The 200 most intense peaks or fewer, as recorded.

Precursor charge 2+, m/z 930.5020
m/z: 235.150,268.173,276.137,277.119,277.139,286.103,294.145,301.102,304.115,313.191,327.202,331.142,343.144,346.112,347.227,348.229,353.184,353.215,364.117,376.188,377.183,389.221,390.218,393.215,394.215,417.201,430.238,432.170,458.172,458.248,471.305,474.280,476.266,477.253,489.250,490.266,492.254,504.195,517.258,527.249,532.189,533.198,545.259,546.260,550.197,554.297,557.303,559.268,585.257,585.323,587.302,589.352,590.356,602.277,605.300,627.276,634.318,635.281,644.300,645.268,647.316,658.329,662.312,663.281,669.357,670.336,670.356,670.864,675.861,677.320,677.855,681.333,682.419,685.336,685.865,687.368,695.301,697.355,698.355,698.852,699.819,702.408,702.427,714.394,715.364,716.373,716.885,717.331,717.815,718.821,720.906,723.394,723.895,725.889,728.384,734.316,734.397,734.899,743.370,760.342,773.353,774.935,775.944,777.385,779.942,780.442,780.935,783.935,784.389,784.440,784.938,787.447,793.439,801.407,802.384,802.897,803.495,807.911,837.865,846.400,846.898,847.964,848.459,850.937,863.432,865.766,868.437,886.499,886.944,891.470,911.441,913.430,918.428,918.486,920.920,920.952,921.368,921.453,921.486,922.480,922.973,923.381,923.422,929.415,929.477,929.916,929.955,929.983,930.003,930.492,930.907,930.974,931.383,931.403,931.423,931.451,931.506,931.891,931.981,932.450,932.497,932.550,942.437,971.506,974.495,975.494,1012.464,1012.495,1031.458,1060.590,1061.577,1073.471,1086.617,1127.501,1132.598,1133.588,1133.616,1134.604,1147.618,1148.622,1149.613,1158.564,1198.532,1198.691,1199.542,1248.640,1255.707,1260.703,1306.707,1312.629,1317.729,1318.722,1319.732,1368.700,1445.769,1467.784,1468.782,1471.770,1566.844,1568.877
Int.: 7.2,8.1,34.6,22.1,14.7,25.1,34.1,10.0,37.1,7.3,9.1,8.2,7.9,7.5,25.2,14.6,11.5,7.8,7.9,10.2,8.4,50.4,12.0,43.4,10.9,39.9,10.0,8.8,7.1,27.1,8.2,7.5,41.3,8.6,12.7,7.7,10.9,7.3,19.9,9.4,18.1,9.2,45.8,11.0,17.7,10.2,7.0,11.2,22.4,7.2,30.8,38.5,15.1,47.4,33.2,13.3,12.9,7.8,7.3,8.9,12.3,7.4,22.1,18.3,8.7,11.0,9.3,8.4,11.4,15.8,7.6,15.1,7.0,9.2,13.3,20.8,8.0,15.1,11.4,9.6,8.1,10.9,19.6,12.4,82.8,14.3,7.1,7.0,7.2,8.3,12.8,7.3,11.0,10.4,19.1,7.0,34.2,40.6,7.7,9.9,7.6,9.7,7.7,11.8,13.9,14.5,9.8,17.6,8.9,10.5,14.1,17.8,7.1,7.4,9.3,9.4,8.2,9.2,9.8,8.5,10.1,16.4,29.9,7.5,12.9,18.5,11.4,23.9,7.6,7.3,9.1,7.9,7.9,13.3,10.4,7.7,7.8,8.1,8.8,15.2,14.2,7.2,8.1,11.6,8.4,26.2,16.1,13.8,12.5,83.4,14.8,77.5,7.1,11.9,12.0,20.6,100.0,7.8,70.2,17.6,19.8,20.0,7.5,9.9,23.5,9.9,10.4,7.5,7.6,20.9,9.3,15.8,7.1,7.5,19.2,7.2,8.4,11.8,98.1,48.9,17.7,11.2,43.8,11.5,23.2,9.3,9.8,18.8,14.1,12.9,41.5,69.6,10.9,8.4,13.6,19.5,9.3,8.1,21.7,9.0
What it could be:
#1 FQLSEGPSKPSPLVVQF, probability 0.99
PTMs: none
Monoisotopic mass: 1858.9829 Da
Share of listed intensity explained: 21%
Organism: Homo sapiens
Cleavage: one end was not made by the enzyme
Stretches of unproven order: F1-Q2, S4-E5, P7-S8, P10-S11, P12-L13
Labelled peaks:
mz,ion
294.145,y2
393.215,y3
702.427,y6
886.499,y8
1198.691,y11
1255.707,y12
1471.770,y14
276.137,b2
389.221,b3
605.300,b5
662.312,b6
846.400,b8
974.495,b9
1158.564,b11
1368.700,b13
1467.784,b14
734.397,b14^2+
1566.844,b15
783.935,b15^2+
847.964,b16^2+
277.119,y2-17
376.188,y3-17
848.459,y16-17^2+
458.248,b4-18
644.300,b6-18
675.861,b13-18^2+
725.889,b14-17^2+
774.935,b15-18^2+
634.318,a6
921.486,prec-18^2+
327.202,int. VVQ
277.139,b2 iso1
394.215,y3 iso1
734.899,b14^2+ iso1
784.440,b15^2+ iso1
784.938,b15^2+ iso2
975.494,b9 iso1
1468.782,b14 iso1

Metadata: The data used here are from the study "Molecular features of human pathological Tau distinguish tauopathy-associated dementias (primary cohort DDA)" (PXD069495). The sample under study is from Homo sapiens. Protein digestion was performed with trypsin. Spectra were acquired on timsTOF Pro.